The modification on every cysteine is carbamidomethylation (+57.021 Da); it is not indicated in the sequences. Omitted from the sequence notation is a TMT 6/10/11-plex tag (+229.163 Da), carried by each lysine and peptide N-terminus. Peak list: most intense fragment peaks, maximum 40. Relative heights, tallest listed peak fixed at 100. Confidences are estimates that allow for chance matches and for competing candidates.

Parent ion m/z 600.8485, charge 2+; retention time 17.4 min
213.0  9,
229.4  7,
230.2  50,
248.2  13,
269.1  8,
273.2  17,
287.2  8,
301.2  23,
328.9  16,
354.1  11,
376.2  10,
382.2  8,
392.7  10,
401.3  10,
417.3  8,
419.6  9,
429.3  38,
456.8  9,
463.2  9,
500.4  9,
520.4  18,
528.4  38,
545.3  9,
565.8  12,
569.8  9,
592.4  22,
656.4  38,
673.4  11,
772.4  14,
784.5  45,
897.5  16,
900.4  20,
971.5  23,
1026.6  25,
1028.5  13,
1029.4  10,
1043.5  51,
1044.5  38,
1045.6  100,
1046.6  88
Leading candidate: AQVQQLER - very strong, 99%
Elemental formula: C48[13C]4H90N15[15N]O16; Error: -0.1 ppm; Bond coverage: 7 of 7; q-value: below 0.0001; From protein: Golgin subfamily A member 4 (Golga4, Q91VW5); Species: Mus musculus; Neutral mass: 1199.682 Da
Explained peaks:
a1: 273.2
y2-NH3: 287.2
b1: 301.2
a2: 401.3
y3: 417.3
b2: 429.3
a3: 500.4
b3: 528.4
y4: 545.3
b4: 656.4
y5: 673.4
y6: 772.4
b5: 784.5
b6: 897.5
y7: 900.4
b7: 1026.6

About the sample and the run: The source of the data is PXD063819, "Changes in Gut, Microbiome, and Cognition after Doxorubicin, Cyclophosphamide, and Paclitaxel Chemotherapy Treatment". Species sampled: Mus musculus. Proteins were subjected to digestion with trypsin. MS instrument: Orbitrap Eclipse. Fragment m/z values are accurate only to about 0.5.